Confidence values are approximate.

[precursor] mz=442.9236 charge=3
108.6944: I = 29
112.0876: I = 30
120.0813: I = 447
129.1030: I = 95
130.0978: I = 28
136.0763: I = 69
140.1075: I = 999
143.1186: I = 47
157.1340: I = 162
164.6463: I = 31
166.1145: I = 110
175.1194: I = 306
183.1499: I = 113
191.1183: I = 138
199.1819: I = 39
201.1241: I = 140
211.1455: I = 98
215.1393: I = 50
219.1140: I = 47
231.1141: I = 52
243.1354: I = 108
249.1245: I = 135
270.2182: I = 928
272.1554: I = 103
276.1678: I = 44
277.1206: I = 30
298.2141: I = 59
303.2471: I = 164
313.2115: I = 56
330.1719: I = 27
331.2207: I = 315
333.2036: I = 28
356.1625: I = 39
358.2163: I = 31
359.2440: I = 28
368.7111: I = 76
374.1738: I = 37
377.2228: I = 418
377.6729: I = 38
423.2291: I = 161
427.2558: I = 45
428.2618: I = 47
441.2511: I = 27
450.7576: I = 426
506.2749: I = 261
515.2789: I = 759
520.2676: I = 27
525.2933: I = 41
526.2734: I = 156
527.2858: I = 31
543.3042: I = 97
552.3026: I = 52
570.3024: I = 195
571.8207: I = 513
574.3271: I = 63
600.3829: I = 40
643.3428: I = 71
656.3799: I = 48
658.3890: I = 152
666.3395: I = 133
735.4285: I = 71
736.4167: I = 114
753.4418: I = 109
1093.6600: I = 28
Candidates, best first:
- K[Propionyl]IEFPLPDRR - 90%
Chemical formula: C61H99N17O16; Mass error: +2.6 ppm; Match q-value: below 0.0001; Protein match: 26S proteasome regulatory subunit 6B (PSMC4, P43686); Residues: 330-339; Protein's organism: Homo sapiens; Residues the ladder does not order: P7-D8
Labelled peaks: Imm-R-NH3 = 112.0876, Imm-F = 120.0813, a1 = 157.1340, y2^2 = 166.1145, y1 = 175.1194, int PL-CO = 183.1499, int PL = 211.1455, int IE-CO = 215.1393, int IE = 243.1354, int EF-CO = 249.1245, a2 = 270.2182, y4^2 = 272.1554, int EF = 277.1206, b2 = 298.2141, y2-H2O = 313.2115, y2 = 331.2207, int EFP-H2O = 356.1625, int FPL = 358.2163, y6-NH3^2 = 368.7111, int EFP = 374.1738, y6^2 = 377.2228, b3 = 427.2558, y7^2 = 450.7576, y8-H2O^2 = 506.2749, y8^2 = 515.2789, y4-H2O = 525.2933, y4-NH3 = 526.2734, y4 = 543.3042, y9^2 = 571.8207, b4 = 574.3271, y5 = 656.3799, y6-H2O = 735.4285, y6-NH3 = 736.4167, y6 = 753.4418

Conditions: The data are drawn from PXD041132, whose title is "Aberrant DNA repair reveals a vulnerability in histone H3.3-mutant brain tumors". Source organism: Homo sapiens. Sample details: strain: U2OS; material: cells (histone gel bands from total extract). The peptides result from digestion with trypsin. Spectra were recorded on Q Exactive HF using HCD fragmentation.